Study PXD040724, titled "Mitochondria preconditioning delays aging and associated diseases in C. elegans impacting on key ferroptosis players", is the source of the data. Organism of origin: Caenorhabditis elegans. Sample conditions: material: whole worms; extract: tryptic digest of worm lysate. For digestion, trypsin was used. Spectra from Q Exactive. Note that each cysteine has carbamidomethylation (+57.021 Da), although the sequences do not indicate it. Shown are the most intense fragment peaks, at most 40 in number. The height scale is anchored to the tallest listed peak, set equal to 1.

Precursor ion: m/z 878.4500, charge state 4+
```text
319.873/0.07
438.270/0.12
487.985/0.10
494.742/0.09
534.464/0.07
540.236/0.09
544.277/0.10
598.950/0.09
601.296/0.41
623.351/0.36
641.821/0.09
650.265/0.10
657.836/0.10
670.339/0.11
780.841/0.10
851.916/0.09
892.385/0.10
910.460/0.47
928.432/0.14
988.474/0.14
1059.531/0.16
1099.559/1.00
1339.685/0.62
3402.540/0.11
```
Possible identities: {"EWHHWLVVNIPGNDIAKGDTLSEYIGAGPPPK": "60%"}
Ion assignments: y4 438.270, b7 2+ 494.742, b8 2+ 544.277, b9 2+ 601.296, y7 623.351, b10 2+ 657.836, b7 988.474